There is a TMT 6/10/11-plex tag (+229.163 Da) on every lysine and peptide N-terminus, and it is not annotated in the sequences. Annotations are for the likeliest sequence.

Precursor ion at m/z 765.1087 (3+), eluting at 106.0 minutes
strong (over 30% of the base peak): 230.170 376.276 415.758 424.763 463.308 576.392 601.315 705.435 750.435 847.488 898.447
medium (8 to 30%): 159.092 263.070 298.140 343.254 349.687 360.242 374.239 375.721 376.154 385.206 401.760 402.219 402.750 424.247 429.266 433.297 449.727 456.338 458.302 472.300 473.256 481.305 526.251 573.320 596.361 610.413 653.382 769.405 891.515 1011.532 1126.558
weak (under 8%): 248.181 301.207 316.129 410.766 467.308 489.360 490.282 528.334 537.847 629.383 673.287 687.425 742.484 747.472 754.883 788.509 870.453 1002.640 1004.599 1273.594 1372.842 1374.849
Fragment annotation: y1 (376.276), y2 (433.297), y3 (596.361), y4 (653.382), y5 (750.435), y5²⁺ (375.721), y6 (847.488), y6²⁺ (424.247), b1 (343.254), b2 (456.338), b4 (610.413), b5 (747.472), b5²⁺ (374.239), b6²⁺ (424.763), b7²⁺ (481.305), b8²⁺ (537.847), y9-H2O²⁺ (601.315), b6-H2O²⁺ (415.758), b7-H2O²⁺ (472.300), imm W (159.092), whole tag (230.170)
Best match: LLPGHTIIAWDPPGYGK
Conf.: secure
Chemical formula: C104[13C]8H171N23[15N]2O26
Calculated mass: 2292.3036 Da
Mass error: +0.3 ppm
Bonds covered: 13 of 16
Measured neutral mass: 2292.304 Da
Residues whose order the peaks leave open: P3-G4, A9-D11

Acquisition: Sample species: Drosophila melanogaster. Sample conditions: run type: fraction series; strain: w1118; material: thorax (skeletal muscle), male; mixed conditions: age 1 week and 8 weeks; fraction: 13. The digestion used trypsin. Acquired on Orbitrap Fusion with HCD.